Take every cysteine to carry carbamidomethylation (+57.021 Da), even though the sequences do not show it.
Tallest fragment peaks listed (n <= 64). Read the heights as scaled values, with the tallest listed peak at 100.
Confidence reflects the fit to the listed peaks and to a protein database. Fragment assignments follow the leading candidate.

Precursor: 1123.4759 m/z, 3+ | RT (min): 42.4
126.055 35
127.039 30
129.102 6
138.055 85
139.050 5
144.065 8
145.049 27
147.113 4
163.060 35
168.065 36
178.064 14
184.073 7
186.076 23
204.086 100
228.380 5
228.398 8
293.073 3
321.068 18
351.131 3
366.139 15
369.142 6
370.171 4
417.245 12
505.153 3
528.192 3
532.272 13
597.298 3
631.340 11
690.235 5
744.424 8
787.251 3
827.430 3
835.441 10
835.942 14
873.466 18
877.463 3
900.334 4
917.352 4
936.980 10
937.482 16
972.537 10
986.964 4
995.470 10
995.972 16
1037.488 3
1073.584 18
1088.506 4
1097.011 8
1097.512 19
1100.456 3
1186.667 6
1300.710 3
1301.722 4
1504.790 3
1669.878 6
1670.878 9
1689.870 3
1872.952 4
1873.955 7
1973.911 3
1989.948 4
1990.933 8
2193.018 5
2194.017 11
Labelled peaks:
- 147.113: y1
- 417.245: y4
- 532.272: y5
- 631.340: y6
- 744.424: y7
- 873.466: y8
- 972.537: y9
- 1073.584: y10
- 1186.667: y11
- 1300.710: y12
- 1669.878: y16
- 835.441: y16²⁺
- 321.068: b2
- 505.153: b4
- 690.235: b6
- 917.352: b8
- 129.102: y1-H2O
- 787.251: b7-NH3
- 900.334: b8-NH3
- 1100.456: b10-NH3
- 293.073: a2
- 138.055: oxonium HexNAc fragment
- 144.065: oxonium HexNAc fragment
- 168.065: oxonium HexNAc-2H2O
- 186.076: oxonium HexNAc-H2O
- 204.086: oxonium HexNAc
- 366.139: oxonium HexHexNAc
- 528.192: oxonium Hex2HexNAc
- 995.470: Y0²⁺
- 1097.011: Y1²⁺
- 1989.948: Y0
- 2193.018: Y1
- 370.171: internal-PSGQ
- 597.298: internal-PSGQNL
- 835.942: y16²⁺ 13C
- 995.972: Y0²⁺ 13C
- 1097.512: Y1²⁺ 13C
- 1301.722: y12 13C
- 1670.878: y16 13C
- 2194.017: Y1 13C
Best hit: CCPSGQN(HexNAc2Hex6)LTVEIVDGNVK - 0.90
Calculated monoisotopic mass: 3367.4053 Da | Error: +0.2 ppm | Bond coverage: 12 of 17 | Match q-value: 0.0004 | Neutral mass: 3367.406 Da

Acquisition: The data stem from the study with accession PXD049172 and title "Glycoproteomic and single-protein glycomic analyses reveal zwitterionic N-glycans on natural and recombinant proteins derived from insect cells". The study's record names Spodoptera frugiperda and Trichoplusia ni. Conditions of this sample: strain: Sf9; material: whole cell lysate; medium: IPL-41 medium without additives; time: 4 days; extract: tryptic glycopeptides, IP-HILIC enriched; fraction: IP-HILIC fraction 35. Digestion was done with trypsin. The peptides were measured on Orbitrap Exploris 480.